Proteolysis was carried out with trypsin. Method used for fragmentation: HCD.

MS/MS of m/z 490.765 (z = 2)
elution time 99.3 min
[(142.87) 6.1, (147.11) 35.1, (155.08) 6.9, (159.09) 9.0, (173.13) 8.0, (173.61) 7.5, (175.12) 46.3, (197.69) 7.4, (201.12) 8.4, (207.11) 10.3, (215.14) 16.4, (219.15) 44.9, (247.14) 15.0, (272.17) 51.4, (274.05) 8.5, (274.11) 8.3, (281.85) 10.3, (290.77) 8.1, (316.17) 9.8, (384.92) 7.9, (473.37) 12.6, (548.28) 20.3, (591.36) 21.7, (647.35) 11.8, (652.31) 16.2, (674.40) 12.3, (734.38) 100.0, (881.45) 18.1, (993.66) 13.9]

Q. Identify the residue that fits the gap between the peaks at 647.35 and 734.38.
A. The gap comes to 87.03. The residue that fits is serine (S), residue mass 87.03.

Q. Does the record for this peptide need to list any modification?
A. Nope.

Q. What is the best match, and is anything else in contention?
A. VFSVFEPR (99%)

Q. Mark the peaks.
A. y1 175.12 | y2 272.17 | y4 548.28 | y5 647.35 | y6 734.38 | y7 881.45 | b2 247.14 | b3-18 316.17 | a2 219.15

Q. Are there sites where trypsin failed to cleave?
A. No site was missed.

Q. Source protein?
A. UDP-N-acetylmuramate:L-alanyl-gamma-D-glutamyl-meso-diaminopimelate ligase (B9G79_09325, A0A1Z3N8F0, Bdellovibrio bacteriovorus), residues 363 to 370; number of other genes with the same peptide: 2.

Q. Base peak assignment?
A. m/z: 734.38 | Ion: y6 | Description: the last 6 residues (SVFEPR), charge 1+

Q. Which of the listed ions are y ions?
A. y1, y2, y4, y5, y6 and y7.